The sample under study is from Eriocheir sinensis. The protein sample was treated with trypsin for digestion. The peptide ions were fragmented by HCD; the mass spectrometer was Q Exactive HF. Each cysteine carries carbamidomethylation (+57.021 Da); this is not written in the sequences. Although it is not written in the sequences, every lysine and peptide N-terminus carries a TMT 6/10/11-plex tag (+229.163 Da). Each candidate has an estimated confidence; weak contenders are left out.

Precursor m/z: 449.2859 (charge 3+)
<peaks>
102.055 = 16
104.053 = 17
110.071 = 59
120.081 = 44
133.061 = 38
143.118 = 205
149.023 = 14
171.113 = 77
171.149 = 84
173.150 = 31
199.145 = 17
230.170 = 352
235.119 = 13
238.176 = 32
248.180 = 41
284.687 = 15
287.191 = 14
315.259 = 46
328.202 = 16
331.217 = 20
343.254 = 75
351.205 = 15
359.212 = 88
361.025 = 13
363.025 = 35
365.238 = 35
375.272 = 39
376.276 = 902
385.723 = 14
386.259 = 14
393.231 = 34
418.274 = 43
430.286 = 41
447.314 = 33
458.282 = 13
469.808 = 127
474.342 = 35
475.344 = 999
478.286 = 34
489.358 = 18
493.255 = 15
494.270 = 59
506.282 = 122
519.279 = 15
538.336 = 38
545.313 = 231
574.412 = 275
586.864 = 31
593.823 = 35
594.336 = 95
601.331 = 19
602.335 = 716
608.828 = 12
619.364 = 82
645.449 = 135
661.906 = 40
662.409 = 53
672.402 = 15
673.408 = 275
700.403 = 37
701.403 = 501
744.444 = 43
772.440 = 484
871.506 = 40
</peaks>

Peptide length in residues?
Its length is 9 residues.

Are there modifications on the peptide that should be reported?
Yep: deamidation on N3.

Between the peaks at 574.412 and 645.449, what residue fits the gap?
Measured gap 71.037 versus residue mass 71.037: a match to alanine (A).

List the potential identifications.
LSN(+0.98)GVAVVK
Assignment confidence: 99%

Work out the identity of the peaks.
[(376.276, "y1"), (475.344, "y2"), (238.176, "y2²⁺"), (574.412, "y3"), (645.449, "y4"), (343.254, "b1"), (430.286, "b2"), (545.313, "b3"), (602.335, "b4"), (701.403, "b5"), (772.440, "b6"), (871.506, "b7"), (315.259, "a1"), (673.408, "a5"), (744.444, "a6"), (143.118, "int(VA-CO)"), (171.113, "int(VA)"), (171.149, "int(VV-CO)"), (199.145, "int(VV)"), (230.170, "cleaved tag")]

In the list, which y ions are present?
y1, y2, y3 and y4.